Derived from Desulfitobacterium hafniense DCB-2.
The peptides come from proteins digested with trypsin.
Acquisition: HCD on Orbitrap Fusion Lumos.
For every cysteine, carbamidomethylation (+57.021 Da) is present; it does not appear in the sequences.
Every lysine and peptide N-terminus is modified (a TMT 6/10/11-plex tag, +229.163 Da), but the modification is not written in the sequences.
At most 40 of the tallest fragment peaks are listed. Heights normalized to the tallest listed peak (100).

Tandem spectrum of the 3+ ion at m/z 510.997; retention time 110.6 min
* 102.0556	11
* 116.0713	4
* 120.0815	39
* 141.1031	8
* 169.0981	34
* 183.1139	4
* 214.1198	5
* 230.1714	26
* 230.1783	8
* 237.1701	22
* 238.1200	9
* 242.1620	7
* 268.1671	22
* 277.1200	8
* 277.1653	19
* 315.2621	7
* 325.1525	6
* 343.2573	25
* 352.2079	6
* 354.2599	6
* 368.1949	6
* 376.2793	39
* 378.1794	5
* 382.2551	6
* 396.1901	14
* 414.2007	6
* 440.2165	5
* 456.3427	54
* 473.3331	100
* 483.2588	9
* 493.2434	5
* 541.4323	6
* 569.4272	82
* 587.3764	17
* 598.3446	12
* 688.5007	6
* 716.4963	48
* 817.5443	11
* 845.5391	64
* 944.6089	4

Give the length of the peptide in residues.
The peptide is 9 residues long.

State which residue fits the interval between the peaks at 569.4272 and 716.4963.
It works out to 147.0691, which fits phenylalanine (F) (residue mass 147.0684).

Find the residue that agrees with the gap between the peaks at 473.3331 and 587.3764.
With a residue mass of 114.0429, asparagine (N) matches the gap of 114.0433.

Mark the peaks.
y1 +K (376.2793), y2 +P (473.3331), y2++ (237.1701), y3 +N (587.3764), b1 +I (343.2573), b2 +I (456.3427), b3 +I (569.4272), b4 +F (716.4963), b5 +E (845.5391), b6 +V (944.6089), a1 (315.2621), a3 (541.4323), a4 (688.5007), a5 (817.5443), internal-VN (214.1198), internal-FE (277.1200), internal-EVNP (440.2165), immonium E (102.0556), immonium F (120.0815), intact tag (230.1714)

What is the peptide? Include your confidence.
IIIFEVNPK
P(correct): 99%
Not ruled out: none found

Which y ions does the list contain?
y1, y2 and y3.

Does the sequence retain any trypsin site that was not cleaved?
No, none.

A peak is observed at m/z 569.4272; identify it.
The annotation at m/z 569.4272 is b3, which stands for the first 3 residues (III), charge 1+.